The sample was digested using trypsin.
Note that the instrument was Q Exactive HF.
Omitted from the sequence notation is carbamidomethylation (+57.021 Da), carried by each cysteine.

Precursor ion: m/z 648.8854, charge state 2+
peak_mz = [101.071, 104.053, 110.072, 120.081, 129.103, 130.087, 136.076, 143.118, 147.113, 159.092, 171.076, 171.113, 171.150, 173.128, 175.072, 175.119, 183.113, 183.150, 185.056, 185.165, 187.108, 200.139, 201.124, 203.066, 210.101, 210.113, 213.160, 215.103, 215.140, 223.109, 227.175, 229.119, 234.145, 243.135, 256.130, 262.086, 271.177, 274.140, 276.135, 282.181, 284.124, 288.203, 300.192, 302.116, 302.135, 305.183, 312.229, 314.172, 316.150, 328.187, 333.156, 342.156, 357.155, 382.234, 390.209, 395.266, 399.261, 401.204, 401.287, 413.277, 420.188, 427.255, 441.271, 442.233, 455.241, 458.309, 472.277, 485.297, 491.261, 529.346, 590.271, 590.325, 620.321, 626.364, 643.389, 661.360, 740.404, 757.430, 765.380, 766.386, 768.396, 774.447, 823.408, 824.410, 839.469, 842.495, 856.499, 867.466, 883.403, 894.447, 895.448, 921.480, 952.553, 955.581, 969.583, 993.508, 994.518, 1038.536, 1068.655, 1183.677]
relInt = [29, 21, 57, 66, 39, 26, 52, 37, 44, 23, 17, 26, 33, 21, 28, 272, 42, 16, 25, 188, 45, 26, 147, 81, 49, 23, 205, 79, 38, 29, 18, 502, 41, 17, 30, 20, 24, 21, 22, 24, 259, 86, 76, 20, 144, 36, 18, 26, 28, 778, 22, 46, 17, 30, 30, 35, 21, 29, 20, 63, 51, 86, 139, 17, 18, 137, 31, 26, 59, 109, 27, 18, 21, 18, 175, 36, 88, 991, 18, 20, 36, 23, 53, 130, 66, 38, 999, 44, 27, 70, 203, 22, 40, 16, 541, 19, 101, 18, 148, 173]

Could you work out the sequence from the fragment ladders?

Precursor at m/z 648.8854 and 2+, hence neutral mass 1295.756 Da.

The y series goes from the C-terminus, and its starting value is water plus a proton (19.018):
y1 175.119: +156.101 = R
y2 288.203: +113.084 = L/I
y3 401.287: +113.084 = L/I
y4 458.309: +57.022 = G
y5 529.346: +71.037 = A
y6 643.389: +114.043 = N
y7 757.430: +114.041 = N
y9 969.583: +212.153 = tentatively L/I + V, order unknown
y10 1068.655: +99.072 = V
y11 1183.677: +115.022 = D
Gap from the last y ion to MH+: 113.09 = L/I

Series: b; read from: N-terminus; start: a proton (1.007):
b2 229.119: +228.112 = tentatively D + L/I, or E + V, or M + P, order unknown
b3 328.187: +99.068 = V
b4 427.255: +99.068 = V
b ion 839.469: +412.214 = a stretch that the mass alone does not identify

Given the precursor mass, the b ion at 427.255 and the y ion at 757.430 break bonds that are 113.09 apart: L/I

Spectrum assigned to IDVVINNAGILR (calc. 1295.756 Da). The masses do not tell L from I, so that choice is not read from the ladders.

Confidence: firm, 99%
Fragment matches: 757.430 -> y7+, 328.187 -> b3+, 969.583 -> y9+, 229.119 -> b2+, 175.119 -> y1+, 213.160 -> int. VI, 185.165 -> int. VI-CO, 643.389 -> y6+, 1183.677 -> y11+, 1068.655 -> y10+, 201.124 -> a2+, 458.309 -> y4+, 529.346 -> y5+, 740.404 -> y7-NH3+, 427.255 -> b4+, 288.203 -> y2+, 215.103 -> int. DV, 300.192 -> a3+, 839.469 -> b8+, 187.108 -> int. DV-CO, 952.553 -> y9-NH3+, 143.118 -> int. GI-CO, 171.113 -> int. GI, 314.172 -> int. DVV, 485.297 -> y9++, 271.177 -> y2-NH3+, 399.261 -> a4+, 401.287 -> y3+, 227.175 -> int. IL, 626.364 -> y6-NH3+, 312.229 -> int. VVI